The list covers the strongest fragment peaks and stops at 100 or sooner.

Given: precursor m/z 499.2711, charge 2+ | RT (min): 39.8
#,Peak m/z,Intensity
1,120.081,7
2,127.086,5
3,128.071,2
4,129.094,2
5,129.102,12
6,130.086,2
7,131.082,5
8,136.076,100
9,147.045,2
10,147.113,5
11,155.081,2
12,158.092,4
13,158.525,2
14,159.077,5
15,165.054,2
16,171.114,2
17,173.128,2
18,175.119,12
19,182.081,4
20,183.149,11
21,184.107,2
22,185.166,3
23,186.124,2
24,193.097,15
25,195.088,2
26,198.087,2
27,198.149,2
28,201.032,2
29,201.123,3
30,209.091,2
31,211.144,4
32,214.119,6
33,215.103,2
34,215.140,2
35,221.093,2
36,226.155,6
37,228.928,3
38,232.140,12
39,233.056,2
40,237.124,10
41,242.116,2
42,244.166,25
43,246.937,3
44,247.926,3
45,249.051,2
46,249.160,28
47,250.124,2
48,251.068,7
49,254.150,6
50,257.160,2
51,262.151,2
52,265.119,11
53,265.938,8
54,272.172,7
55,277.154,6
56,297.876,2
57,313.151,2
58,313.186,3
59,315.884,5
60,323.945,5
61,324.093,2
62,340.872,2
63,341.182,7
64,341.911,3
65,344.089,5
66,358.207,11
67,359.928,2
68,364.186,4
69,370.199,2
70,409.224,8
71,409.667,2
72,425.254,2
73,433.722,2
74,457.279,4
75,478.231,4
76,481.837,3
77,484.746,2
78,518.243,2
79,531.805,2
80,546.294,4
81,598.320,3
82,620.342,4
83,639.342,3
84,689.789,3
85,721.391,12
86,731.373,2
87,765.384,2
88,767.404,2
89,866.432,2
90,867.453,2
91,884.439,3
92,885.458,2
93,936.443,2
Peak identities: y1 +K at 147.113; y2 +P at 244.166; y3 +N at 358.207; y4 +V at 457.279; y5 +Y at 620.342; y6 +T at 721.391; y7 +Y at 884.439; b2 +LY at 277.154; y1-H2O at 129.102; y1-NH3 at 130.086; y2-H2O at 226.155; y3-NH3 at 341.182; y7-H2O at 866.432; y7-H2O++ at 433.722; a2 at 249.160; int. VN-CO at 186.124; int. VN at 214.119; int. YT-CO at 237.124; int. YT at 265.119; int. TYV at 364.186; int. TYVN at 478.231; immonium Y at 136.076
Peptide: LYTYVNPK, probability 99%
Mods: none; Formula: C48H72N10O13; Theoretical neutral mass: 996.5280 Da; Mass error: -0.4 ppm; Intensity explained: 52%; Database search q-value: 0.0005; Neutral mass: 996.528 Da; Residues the ladder does not order: none

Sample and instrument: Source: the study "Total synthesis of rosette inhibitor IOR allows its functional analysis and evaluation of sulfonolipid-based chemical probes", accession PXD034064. Digested with trypsin.